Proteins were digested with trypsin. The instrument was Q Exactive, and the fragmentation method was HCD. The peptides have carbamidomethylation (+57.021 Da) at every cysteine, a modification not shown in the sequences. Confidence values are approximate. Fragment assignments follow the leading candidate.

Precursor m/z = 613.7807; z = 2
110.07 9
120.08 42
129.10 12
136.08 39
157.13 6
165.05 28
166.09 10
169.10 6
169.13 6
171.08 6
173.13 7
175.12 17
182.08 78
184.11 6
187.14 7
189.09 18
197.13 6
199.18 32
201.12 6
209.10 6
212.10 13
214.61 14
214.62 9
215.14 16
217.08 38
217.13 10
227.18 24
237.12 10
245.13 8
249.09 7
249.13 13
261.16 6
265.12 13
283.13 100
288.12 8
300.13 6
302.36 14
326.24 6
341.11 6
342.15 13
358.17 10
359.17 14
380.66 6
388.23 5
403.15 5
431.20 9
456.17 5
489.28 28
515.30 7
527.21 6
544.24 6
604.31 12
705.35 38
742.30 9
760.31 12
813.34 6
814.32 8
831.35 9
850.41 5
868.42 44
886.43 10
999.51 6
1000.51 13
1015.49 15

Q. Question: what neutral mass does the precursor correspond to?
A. The expression (m/z − 1.00728) × 2 evaluates to 1225.547 Da.

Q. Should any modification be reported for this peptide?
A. No reportable modification.

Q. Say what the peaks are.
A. 182.08 = y1 +Y, 283.13 = y2 +T, 217.08 = b2 +SE, 288.12 = b3 +A, 403.15 = b4 +D, 760.31 = b8, 831.35 = b9 +A, 265.12 = y2-H2O, 456.17 = b5-H2O, 742.30 = b8-H2O, 813.34 = b9-H2O, 814.32 = b9-NH3, 189.09 = a2, 358.17 = int. ATNA, 136.08 = imm(Y)

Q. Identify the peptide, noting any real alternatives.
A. SEADATNAAITY
Probability correct: 0.99
Also possible: -

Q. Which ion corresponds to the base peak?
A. Peak at m/z 283.13, assigned y2: the last 2 residues (TY), charge 1+.

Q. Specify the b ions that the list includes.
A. b2, b3, b4, b8 and b9.

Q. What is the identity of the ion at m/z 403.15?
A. m/z 403.15 is assigned as b4, that is, the first 4 residues (SEAD), charge 1+.

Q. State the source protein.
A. Efflux RND transporter periplasmic adaptor subunit (lmxE, Q8RNR1), residues 167 to 178 (shared; other genes: 1).